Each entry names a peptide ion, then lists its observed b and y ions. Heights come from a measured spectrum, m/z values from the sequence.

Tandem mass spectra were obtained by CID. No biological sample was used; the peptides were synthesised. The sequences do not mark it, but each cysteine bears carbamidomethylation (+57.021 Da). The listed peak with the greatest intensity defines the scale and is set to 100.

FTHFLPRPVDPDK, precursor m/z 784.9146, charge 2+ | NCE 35
249.123	1	b2
262.140	2	y2
359.193	51	y3
372.197	1	b6(2+)
386.182	9	b3
450.248	1	b7(2+)
462.251	1	y8(2+)
474.219	3	y4
533.251	13	b4
548.309	1	b9(2+)
573.288	1	y5
592.327	2	y10(2+)
605.822	6	b10(2+)
646.335	25	b5
654.348	2	b11(2+)
660.857	33	y11(2+)
670.341	8	y6
711.862	28	b12(2+)
826.442	3	y7
899.489	5	b7
923.495	53	y8
996.541	1	b8
1036.579	20	y9
1095.610	7	b9
1183.647	14	y10
1210.637	100	b10
1307.690	1	b11
1320.706	1	y11
1421.754	1	y12
1422.716	5	b12

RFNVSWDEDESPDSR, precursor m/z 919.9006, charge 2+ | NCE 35
262.151	17	y2
304.177	1	b2
377.178	2	y3
403.170	1	y7(2+)
418.220	2	b3
453.217	1	b7(2+)
474.231	4	y4
517.288	2	b4
517.738	2	b8(2+)
525.205	1	y9(2+)
561.263	27	y5
575.252	1	b9(2+)
604.320	2	b5
618.244	1	y10(2+)
639.773	1	b10(2+)
683.289	1	b11(2+)
690.305	55	y6
711.294	1	y12(2+)
768.316	1	y13(2+)
789.329	1	b13(2+)
790.399	6	b6
805.332	12	y7
832.845	1	b14(2+)
905.426	81	b7
934.375	42	y8
1034.469	11	b8
1049.402	5	y9
1149.496	90	b9
1235.481	3	y10
1278.539	35	b10
1322.513	5	y11
1365.571	12	b11
1421.582	2	y12
1462.623	1	b12
1535.625	2	y13
1577.650	100	b13
1664.682	4	b14
1682.693	5	y14

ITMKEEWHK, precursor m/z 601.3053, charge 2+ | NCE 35
215.139	14	b2
284.172	11	y2
300.150	2	y4(2+)
302.162	1	b5(2+)
346.180	3	b3
428.719	6	y6(2+)
470.251	46	y3
474.274	9	b4
494.239	100	y7(2+)
528.253	69	b8(2+)
544.763	88	y8(2+)
603.317	2	b5
728.336	67	y5
732.360	45	b6
856.431	41	y6
918.439	32	b7
987.472	51	y7
1055.498	67	b8
1088.519	5	y8

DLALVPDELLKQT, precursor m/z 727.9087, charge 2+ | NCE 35
229.118	5	b2
248.124	4	y2
300.155	21	b3
376.219	15	y3
413.239	29	b4
472.258	2	y8(2+)
489.303	4	y4
512.308	53	b5
521.793	1	y9(2+)
578.335	1	y10(2+)
602.387	2	y5
604.350	3	b11(2+)
609.361	1	b6
613.853	6	y11(2+)
668.380	24	b12(2+)
670.395	1	y12(2+)
731.430	1	y6
846.457	1	y7
853.430	2	b8
943.509	100	y8
966.514	6	b9
1042.578	21	y9
1079.598	27	b10
1155.662	4	y10
1207.693	17	b11
1226.699	1	y11
1335.752	1	b12

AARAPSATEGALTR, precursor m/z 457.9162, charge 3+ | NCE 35
143.081	1	b2
150.095	1	b3(2+)
175.119	5	y1
195.129	1	y3(2+)
234.140	1	b5(2+)
259.158	1	y5(2+)
276.167	17	y2
299.183	2	b3
313.174	5	b7(2+)
323.680	6	y6(2+)
363.698	31	b8(2+)
370.220	3	b4
374.203	16	y7(2+)
389.251	26	y3
409.722	3	y8(2+)
428.220	100	b9(2+)
453.238	1	y9(2+)
460.288	2	y4
467.272	1	b5
492.249	33	b11(2+)
501.764	1	y10(2+)
517.309	90	y5
548.791	11	b12(2+)
554.305	6	b6
599.315	9	b13(2+)
615.333	2	y12(2+)
625.342	16	b7
646.352	18	y6
650.852	1	y13(2+)
726.389	8	b8
747.400	3	y7
818.437	1	y8
855.432	1	b9
905.469	1	y9
912.453	1	b10
983.490	1	b11
1002.521	1	y10
1073.559	1	y11
1096.575	1	b12

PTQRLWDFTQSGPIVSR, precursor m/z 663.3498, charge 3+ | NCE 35
199.108	1	b2
242.137	1	b4(2+)
262.151	7	y2
286.182	6	y5(2+)
314.692	2	y6(2+)
327.166	2	b3
358.208	2	y7(2+)
361.219	10	y3
391.719	8	b6(2+)
422.238	6	y8(2+)
449.233	23	b7(2+)
472.762	4	y9(2+)
474.303	4	y4
483.267	5	b4
522.767	20	b8(2+)
546.296	6	y10(2+)
571.356	53	y5
573.291	29	b9(2+)
596.352	10	b5
603.809	1	y11(2+)
628.378	100	y6
637.320	66	b10(2+)
680.836	29	b11(2+)
696.849	7	y12(2+)
709.347	31	b12(2+)
715.410	86	y7
753.391	2	y13(2+)
757.873	2	b13(2+)
782.431	11	b6
814.415	12	b14(2+)
831.442	6	y14(2+)
843.468	29	y8
863.949	10	b15(2+)
895.471	13	y15(2+)
897.458	16	b7
907.465	5	b16(2+)
944.516	12	y9
945.995	10	y16(2+)
1044.526	15	b8
1091.584	5	y10
1145.574	10	b9
1206.611	4	y11
1273.632	2	b10
1360.664	1	b11
1392.691	1	y12
1417.686	2	b12
1627.823	1	b14

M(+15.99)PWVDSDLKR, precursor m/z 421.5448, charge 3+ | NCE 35
152.111	1	y2(2+)
175.119	9	y1
208.653	56	y3(2+)
245.095	5	b2
266.166	2	y4(2+)
303.214	12	y2
309.682	100	y5(2+)
367.196	22	y6(2+)
416.298	6	y3
416.730	6	y7(2+)
431.175	2	b3
509.769	30	y8(2+)
530.243	4	b4
531.325	3	y4
544.758	1	b9(2+)
558.296	31	y9(2+)
618.357	7	y5
645.270	15	b5
732.302	1	b6
733.384	6	y6
832.452	2	y7
847.329	10	b7
960.413	1	b8
1018.532	1	y8

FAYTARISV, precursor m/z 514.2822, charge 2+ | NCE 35
205.118	9	y2
219.113	34	b2
273.174	1	y5(2+)
318.202	4	y3
323.698	1	y6(2+)
355.685	1	b6(2+)
382.176	17	b3
405.229	36	y7(2+)
412.227	3	b7(2+)
440.748	1	y8(2+)
455.743	44	b8(2+)
474.303	14	y4
483.224	14	b4
545.341	35	y5
554.261	5	b5
646.388	53	y6
710.362	10	b6
809.452	100	y7
823.446	23	b7
880.489	5	y8
910.478	10	b8